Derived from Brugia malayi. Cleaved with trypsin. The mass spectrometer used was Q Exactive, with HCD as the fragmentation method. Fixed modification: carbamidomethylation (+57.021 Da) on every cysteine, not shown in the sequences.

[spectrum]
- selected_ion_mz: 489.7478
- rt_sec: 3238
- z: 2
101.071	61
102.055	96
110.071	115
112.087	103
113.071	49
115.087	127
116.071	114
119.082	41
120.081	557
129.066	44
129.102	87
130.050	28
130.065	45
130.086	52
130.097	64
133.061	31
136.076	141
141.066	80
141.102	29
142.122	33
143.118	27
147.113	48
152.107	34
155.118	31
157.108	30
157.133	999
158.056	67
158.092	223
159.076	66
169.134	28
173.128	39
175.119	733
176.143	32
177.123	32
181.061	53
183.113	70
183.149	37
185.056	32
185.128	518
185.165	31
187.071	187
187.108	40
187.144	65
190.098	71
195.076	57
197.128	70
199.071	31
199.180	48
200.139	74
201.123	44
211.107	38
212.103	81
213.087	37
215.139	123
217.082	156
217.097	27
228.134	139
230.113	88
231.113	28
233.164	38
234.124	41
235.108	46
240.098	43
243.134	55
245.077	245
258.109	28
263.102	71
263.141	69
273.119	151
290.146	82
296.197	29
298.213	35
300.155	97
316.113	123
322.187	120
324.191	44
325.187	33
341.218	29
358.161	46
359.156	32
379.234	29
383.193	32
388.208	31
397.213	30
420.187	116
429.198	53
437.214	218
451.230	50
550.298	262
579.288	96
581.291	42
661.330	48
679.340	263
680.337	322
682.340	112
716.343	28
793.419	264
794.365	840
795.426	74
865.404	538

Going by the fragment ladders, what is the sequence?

For the precursor at m/z 489.7478 in charge state 2+, the neutral mass is 977.481 Da.

y ions, from the C-terminus, starting at water plus a proton (19.018):
y1 175.119: +156.101 = R
y2 290.146: +115.027 = D
y3 437.214: +147.068 = F
y4 550.298: +113.084 = L/I
y5 679.340: +129.042 = E
y6 794.365: +115.025 = D
y7 865.404: +71.039 = A
MH+ - last y ion: 113.08 = L/I

We read the b series from the N-terminus, starting from a proton (1.007):
b2 185.128: +184.121 = a gap, perhaps A + L/I
b3 300.155: +115.027 = D
b4 429.198: +129.043 = E

IADEIFDR matches; calculated mass 977.482 Da. These steps cannot tell L from I.

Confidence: 99%
Ions assigned: 175.119 y1, 290.146 y2, 437.214 y3, 550.298 y4, 679.340 y5, 794.365 y6, 865.404 y7, 185.128 b2, 300.155 b3, 429.198 b4, 157.108 y1-H2O, 158.092 y1-NH3, 273.119 y2-NH3, 420.187 y3-NH3, 661.330 y5-H2O, 157.133 a2, 159.076 AD-CO internal, 187.071 AD internal, 215.139 EI-CO internal, 217.082 DE-CO internal, 235.108 FD-CO internal, 243.134 EI internal, 245.077 DE internal, 263.102 FD internal, 316.113 ADE internal, 358.161 DEI internal, 102.055 imm. E, 112.087 imm. R-NH3, 120.081 imm. F